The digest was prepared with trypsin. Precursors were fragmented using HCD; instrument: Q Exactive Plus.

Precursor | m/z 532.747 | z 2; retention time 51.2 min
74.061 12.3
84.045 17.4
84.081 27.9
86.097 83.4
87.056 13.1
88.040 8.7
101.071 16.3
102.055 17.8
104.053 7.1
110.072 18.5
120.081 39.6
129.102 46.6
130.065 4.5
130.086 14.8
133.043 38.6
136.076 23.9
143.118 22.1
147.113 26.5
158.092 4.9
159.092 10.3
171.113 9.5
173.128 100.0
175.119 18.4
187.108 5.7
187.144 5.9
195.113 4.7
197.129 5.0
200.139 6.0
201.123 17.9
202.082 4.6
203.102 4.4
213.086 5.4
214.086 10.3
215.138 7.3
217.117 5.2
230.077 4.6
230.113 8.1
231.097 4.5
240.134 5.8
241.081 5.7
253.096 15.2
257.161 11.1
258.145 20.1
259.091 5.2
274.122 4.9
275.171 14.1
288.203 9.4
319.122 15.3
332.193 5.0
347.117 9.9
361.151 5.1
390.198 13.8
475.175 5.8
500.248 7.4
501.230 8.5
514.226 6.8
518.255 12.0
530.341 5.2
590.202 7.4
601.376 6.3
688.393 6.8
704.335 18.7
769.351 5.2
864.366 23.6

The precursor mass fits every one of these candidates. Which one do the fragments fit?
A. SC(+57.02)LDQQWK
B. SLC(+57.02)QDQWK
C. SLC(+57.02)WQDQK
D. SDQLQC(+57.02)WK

SLC(+57.02)WQDQK, labeled C. For the b and y ions, the match counts are 3 for A, 5 for B, 8 for C and 1 for D.

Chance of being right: 99%
Matched peaks: imm. Q-17 = 84.045; imm. K-17 = 84.081; imm. L/I = 86.097; imm. D = 88.040; imm. Q = 101.071; y1-18 = 129.102; y1-17 = 130.086; imm. C(cam) = 133.043; y1 = 147.113; imm. W = 159.092; a2 = 173.128; b2 = 201.123; y2-18 = 257.161; y2-17 = 258.145; int. LC(+57.02) = 274.122; y2 = 275.171; int. C(+57.02)W-28 = 319.122; int. C(+57.02)W = 347.117; b3 = 361.151; y3 = 390.198; int. C(+57.02)WQ = 475.175; y4-18 = 500.248; y4-17 = 501.230; y4 = 518.255; int. C(+57.02)WQD = 590.202; y5 = 704.335; y6 = 864.366